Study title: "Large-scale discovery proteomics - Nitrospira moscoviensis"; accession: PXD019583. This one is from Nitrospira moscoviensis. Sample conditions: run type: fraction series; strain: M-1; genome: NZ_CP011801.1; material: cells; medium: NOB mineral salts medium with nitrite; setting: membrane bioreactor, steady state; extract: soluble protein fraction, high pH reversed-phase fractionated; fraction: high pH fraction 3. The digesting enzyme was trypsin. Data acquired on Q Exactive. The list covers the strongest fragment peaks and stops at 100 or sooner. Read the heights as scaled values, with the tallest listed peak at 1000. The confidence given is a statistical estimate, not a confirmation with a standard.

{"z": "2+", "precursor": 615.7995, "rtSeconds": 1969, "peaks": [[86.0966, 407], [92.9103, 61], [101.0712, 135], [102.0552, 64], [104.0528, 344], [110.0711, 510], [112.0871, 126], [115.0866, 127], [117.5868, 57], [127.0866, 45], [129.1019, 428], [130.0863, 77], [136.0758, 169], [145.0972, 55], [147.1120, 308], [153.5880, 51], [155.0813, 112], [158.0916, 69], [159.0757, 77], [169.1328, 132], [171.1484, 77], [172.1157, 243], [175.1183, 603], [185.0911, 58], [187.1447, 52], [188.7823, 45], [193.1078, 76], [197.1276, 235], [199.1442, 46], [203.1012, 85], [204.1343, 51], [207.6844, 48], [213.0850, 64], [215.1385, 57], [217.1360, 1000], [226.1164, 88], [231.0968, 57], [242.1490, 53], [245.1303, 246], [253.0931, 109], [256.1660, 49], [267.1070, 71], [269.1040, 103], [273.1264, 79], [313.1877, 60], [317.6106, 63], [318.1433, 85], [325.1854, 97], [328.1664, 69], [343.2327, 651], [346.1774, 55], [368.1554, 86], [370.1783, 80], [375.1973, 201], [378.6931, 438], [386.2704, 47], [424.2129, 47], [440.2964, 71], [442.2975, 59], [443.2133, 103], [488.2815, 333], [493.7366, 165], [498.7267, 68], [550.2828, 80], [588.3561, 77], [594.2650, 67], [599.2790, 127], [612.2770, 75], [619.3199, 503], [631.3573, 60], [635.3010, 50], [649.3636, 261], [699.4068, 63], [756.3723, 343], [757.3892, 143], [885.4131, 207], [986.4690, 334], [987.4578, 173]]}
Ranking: {"MLTEHMIAER": "99%"}
Molecular formula: C51H87N15O16S2
Error: -4.2 ppm
Cleavages seen: 8 of 9
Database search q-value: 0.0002
From protein: DUF465 domain-containing protein (NITMOv2_1470, A0A0K2GBD3)
Taxon: Nitrospira moscoviensis
Precursor neutral mass: 1229.584 Da
Order not shown by the fragments: A8-E9
Fragment annotation:
* 86.0966 = immonium L/I
* 102.0552 = immonium E
* 104.0528 = immonium M
* 110.0711 = immonium H
* 112.0871 = immonium R-NH3
* 158.0916 = y1-NH3+
* 175.1183 = y1+
* 187.1447 = int(LT-CO)
* 197.1276 = int(LT-H2O)
* 203.1012 = int(TE-CO)
* 213.0850 = int(TE-H2O)
* 215.1385 = int(LT)
* 217.1360 = a2+
* 231.0968 = int(TE)
* 245.1303 = b2+
* 267.1070 = int(EH)
* 269.1040 = int(HM)
* 328.1664 = b3-H2O+
* 346.1774 = b3+
* 368.1554 = int(TEH)
* 370.1783 = y6-NH3++
* 375.1973 = y3+
* 378.6931 = y6++
* 443.2133 = y7++
* 488.2815 = y4+
* 493.7366 = y8++
* 550.2828 = y9++
* 594.2650 = b5-H2O+
* 612.2770 = b5+
* 619.3199 = y5+
* 756.3723 = y6+
* 885.4131 = y7+
* 986.4690 = y8+